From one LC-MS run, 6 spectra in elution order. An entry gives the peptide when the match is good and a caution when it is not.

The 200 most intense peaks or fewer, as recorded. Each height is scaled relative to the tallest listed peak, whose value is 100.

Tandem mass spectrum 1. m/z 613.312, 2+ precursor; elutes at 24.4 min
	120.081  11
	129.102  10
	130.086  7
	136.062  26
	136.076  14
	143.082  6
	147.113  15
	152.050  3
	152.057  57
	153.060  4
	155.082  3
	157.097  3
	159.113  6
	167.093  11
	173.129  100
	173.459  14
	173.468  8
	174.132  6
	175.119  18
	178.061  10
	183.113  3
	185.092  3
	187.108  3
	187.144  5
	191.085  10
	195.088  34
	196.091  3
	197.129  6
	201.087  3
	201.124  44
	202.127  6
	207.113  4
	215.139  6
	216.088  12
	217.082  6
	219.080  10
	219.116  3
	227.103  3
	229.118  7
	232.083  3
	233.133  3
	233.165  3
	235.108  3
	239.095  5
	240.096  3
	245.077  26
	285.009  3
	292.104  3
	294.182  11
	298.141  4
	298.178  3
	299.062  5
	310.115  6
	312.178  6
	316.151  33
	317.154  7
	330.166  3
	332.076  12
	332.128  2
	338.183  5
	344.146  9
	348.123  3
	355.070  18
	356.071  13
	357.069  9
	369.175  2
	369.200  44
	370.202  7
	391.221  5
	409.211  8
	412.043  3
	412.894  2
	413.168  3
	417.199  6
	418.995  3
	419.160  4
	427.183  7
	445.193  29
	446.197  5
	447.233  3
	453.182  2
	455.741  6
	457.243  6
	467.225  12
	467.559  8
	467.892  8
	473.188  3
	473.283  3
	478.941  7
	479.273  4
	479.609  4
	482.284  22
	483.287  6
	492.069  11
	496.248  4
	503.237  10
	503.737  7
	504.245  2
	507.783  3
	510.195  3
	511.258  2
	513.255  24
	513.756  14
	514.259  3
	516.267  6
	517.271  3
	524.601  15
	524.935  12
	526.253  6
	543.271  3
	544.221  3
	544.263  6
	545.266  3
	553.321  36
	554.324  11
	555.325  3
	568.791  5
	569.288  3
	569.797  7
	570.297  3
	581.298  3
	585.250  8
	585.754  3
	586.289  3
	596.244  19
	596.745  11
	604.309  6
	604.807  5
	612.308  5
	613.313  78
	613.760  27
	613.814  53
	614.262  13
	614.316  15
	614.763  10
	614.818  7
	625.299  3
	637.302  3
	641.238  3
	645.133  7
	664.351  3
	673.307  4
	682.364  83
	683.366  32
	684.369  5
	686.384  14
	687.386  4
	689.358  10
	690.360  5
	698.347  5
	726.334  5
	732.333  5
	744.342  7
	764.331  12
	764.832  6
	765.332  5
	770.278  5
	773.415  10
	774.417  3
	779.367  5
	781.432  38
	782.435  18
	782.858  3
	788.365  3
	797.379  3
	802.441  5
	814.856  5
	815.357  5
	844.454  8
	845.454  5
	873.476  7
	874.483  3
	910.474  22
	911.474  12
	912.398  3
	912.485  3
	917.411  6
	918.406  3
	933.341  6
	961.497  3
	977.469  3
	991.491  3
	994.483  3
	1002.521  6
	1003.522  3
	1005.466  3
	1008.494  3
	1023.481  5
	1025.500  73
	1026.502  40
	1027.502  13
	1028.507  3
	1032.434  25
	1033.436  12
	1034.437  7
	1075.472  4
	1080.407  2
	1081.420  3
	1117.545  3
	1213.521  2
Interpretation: unidentified

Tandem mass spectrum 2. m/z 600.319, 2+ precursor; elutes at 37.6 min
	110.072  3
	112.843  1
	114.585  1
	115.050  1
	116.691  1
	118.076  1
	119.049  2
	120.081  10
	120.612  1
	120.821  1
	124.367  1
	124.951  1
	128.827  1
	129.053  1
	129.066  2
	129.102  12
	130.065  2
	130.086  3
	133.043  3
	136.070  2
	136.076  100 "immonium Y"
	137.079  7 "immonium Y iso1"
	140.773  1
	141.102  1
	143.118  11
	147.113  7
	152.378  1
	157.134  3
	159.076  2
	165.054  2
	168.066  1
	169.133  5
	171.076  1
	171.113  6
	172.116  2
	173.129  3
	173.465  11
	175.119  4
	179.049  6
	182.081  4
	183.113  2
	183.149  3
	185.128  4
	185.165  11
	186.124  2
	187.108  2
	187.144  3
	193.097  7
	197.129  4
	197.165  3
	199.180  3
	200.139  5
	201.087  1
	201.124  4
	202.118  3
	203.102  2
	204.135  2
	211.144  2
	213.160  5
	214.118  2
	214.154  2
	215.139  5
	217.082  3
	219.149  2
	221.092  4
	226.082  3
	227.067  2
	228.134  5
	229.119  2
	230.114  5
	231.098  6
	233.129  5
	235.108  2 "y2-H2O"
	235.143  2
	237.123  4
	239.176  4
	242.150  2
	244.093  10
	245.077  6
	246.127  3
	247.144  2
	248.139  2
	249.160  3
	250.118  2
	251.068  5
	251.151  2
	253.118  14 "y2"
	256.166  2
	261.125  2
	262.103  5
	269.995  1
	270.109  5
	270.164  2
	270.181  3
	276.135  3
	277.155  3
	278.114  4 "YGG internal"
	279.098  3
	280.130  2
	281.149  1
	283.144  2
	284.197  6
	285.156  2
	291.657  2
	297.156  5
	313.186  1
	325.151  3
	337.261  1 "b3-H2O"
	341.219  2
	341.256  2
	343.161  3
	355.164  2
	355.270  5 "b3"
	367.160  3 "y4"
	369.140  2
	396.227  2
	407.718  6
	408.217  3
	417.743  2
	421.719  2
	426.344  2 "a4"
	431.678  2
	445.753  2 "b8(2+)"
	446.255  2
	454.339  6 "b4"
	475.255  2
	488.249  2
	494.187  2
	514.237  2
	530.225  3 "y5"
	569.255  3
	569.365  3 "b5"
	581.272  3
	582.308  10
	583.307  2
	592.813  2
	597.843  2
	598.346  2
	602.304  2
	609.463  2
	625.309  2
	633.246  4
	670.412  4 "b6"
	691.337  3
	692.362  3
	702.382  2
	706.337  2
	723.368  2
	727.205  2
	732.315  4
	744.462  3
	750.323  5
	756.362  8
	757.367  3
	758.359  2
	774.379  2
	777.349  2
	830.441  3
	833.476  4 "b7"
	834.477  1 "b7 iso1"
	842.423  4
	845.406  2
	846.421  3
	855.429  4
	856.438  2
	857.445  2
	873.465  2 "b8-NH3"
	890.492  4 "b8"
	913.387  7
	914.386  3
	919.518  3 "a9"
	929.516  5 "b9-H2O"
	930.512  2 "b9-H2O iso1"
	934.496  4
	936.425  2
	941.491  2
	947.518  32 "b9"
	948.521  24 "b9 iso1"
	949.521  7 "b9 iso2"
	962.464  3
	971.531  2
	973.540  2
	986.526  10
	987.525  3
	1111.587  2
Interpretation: KIIVDTYGGYA [0.99]

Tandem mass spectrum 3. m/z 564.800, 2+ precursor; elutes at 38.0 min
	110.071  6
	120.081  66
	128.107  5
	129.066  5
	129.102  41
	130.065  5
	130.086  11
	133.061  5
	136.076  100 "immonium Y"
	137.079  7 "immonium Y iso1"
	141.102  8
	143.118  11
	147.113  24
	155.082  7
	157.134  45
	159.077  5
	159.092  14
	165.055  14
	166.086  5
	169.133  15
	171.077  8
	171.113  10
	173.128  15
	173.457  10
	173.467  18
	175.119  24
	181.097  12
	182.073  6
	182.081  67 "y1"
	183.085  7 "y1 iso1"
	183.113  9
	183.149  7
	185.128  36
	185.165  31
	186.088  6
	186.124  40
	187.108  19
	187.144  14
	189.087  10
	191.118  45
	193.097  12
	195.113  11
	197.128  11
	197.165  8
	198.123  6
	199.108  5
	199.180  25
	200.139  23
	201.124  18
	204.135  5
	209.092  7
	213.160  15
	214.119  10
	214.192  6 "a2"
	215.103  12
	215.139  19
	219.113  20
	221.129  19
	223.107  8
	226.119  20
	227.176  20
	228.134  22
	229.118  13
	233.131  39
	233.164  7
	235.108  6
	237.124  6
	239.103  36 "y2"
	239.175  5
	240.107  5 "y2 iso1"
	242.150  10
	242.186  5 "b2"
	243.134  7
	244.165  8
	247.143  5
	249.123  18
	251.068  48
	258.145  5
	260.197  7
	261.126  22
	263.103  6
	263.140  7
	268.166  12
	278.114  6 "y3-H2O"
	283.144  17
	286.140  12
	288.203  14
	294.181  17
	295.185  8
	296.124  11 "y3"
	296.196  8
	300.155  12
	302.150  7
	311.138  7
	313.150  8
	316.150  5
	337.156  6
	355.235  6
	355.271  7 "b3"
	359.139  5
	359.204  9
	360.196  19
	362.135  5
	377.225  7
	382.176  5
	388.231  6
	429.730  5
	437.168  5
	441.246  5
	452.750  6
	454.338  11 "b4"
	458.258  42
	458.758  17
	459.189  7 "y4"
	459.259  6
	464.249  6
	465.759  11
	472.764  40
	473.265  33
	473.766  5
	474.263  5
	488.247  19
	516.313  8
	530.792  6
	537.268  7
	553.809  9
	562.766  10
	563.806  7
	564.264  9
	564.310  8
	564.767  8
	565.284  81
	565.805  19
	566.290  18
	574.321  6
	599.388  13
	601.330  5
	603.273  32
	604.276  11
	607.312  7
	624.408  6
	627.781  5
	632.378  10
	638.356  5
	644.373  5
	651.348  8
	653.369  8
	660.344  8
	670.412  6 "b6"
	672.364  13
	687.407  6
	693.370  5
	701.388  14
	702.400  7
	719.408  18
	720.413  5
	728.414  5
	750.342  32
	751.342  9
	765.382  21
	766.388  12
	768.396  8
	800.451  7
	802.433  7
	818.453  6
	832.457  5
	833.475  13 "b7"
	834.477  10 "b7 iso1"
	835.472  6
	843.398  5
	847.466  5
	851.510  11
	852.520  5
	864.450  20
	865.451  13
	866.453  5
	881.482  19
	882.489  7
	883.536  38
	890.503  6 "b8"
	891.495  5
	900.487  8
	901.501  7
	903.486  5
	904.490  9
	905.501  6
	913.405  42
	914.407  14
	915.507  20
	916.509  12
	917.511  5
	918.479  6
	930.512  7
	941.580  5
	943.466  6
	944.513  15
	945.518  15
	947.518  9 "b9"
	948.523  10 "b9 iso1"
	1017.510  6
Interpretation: KIIVDTYGGY [0.70]

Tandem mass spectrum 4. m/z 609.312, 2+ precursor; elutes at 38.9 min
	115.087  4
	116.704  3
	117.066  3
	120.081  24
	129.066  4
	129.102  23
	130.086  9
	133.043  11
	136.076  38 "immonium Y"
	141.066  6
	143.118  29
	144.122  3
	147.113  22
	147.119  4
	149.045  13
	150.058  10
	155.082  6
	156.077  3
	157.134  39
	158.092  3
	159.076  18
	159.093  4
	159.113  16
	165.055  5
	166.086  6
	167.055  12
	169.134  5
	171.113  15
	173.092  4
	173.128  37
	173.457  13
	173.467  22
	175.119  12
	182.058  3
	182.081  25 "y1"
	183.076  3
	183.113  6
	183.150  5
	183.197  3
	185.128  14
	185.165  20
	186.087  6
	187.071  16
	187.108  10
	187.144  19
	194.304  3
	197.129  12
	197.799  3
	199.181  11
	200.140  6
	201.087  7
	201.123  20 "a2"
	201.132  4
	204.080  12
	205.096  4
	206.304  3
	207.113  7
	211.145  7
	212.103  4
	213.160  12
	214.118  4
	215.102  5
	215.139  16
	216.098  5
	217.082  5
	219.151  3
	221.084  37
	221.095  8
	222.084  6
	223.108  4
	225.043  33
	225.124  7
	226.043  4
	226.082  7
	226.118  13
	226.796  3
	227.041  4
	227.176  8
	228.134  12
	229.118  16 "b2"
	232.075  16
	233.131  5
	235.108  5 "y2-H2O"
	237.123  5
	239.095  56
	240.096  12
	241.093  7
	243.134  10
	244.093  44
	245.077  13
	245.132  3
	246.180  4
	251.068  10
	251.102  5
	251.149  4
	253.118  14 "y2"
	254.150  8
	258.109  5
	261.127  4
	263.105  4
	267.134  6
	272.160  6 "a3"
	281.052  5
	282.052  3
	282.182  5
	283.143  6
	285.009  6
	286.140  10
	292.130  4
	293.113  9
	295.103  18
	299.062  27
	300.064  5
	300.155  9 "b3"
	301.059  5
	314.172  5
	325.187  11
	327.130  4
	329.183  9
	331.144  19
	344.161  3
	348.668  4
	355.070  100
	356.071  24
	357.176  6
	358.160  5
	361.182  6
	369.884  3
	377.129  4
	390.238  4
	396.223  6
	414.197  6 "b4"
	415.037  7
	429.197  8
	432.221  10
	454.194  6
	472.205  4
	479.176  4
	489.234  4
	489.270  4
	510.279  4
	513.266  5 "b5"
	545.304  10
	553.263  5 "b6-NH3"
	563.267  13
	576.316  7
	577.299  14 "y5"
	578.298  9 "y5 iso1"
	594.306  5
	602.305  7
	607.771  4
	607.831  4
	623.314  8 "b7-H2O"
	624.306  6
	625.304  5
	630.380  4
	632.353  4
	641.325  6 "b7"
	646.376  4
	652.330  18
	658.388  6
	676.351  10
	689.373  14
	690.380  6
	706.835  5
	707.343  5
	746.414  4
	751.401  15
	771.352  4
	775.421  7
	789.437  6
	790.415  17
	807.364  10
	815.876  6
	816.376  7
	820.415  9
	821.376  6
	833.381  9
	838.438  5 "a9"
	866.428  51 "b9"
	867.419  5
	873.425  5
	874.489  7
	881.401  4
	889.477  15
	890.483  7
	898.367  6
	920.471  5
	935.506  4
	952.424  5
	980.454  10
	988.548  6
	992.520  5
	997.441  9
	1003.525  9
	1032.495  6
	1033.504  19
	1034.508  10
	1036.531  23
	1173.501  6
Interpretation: VEANVGAPQVAY [0.90]

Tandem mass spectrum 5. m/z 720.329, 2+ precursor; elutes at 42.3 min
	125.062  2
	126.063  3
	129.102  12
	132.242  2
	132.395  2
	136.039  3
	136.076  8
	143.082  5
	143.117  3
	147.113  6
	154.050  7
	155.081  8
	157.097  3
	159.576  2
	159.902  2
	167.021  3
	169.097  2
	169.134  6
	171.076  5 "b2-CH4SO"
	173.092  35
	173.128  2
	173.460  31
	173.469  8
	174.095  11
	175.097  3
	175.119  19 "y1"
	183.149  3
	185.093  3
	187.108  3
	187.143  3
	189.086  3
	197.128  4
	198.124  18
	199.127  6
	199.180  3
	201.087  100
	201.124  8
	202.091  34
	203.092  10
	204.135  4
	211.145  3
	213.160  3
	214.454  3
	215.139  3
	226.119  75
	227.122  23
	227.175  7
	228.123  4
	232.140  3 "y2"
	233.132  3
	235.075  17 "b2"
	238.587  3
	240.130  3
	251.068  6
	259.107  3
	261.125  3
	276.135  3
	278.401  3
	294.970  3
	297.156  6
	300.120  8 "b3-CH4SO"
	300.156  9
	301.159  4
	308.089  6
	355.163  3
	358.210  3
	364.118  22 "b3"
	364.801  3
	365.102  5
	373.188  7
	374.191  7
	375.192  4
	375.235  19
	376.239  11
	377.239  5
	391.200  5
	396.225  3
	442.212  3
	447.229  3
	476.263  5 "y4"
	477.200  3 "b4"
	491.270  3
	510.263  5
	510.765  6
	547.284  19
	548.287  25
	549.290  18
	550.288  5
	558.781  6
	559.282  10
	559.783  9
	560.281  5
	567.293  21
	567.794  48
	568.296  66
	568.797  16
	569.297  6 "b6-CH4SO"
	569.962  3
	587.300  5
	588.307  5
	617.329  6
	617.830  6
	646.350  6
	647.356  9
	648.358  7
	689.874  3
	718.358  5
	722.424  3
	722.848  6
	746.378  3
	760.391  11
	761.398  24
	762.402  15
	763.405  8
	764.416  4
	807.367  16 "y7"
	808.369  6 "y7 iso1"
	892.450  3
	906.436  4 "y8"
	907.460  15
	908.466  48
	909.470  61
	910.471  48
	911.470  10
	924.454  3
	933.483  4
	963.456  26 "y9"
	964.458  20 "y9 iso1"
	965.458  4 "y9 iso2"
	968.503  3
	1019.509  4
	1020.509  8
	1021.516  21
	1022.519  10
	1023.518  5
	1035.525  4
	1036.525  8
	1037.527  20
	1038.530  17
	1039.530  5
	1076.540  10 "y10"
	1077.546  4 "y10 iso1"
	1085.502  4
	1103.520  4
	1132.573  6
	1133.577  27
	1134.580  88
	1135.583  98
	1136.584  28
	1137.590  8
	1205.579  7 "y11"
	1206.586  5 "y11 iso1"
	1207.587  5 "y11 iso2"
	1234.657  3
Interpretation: SM[Oxidation]ELGVSEDMLGR [0.85]

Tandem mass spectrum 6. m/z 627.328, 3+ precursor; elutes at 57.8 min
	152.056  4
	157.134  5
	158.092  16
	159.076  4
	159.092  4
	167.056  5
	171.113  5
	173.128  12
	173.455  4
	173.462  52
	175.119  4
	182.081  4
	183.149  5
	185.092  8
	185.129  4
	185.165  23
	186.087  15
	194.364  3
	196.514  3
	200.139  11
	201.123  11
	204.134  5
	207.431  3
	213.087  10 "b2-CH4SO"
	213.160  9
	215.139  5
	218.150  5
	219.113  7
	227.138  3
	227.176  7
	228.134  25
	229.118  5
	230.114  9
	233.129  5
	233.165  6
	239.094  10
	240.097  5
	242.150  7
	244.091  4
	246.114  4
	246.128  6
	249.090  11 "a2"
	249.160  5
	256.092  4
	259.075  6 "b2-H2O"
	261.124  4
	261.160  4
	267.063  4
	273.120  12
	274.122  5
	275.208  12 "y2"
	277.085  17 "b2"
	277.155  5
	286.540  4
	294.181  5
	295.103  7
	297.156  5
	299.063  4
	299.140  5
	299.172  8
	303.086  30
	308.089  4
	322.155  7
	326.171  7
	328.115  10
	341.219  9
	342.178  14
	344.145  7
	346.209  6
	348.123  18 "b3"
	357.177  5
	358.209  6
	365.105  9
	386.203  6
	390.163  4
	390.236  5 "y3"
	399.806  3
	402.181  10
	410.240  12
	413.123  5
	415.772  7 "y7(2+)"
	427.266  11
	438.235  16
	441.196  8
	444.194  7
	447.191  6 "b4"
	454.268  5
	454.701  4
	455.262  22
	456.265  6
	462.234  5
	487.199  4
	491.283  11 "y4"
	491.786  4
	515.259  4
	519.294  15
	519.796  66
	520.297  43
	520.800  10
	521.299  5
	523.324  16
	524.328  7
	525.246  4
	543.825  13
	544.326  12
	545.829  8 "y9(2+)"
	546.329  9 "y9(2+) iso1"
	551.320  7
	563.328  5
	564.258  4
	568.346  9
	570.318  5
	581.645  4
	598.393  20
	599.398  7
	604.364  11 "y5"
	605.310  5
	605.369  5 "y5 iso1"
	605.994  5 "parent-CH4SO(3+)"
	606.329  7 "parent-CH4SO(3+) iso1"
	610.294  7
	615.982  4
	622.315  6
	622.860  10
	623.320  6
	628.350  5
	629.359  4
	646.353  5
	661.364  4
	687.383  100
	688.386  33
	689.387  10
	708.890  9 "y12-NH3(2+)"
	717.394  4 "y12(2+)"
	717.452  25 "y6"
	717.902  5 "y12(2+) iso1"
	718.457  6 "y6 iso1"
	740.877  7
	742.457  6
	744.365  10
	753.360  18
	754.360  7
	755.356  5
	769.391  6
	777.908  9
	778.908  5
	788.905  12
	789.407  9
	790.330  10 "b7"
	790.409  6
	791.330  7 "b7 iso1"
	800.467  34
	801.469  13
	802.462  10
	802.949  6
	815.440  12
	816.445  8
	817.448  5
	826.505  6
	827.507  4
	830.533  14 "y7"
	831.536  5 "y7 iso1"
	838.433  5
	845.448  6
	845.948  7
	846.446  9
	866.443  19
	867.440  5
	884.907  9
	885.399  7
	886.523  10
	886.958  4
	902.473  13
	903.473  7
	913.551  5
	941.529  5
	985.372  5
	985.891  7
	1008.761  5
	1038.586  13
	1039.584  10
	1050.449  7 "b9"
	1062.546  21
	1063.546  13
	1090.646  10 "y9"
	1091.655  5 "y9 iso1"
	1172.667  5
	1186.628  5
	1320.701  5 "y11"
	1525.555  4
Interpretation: M[Oxidation]EAVLDDPYILITDKK [0.80]; or M[Oxidation]EAVLDN[Deamidated]PYILITDKK [0.10]
More than one peptide fits the precursor and some of the fragments.

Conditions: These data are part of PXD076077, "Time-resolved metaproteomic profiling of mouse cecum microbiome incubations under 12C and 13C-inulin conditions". The protease here was trypsin. The measurements used Orbitrap Fusion as the mass spectrometer and HCD for fragmentation.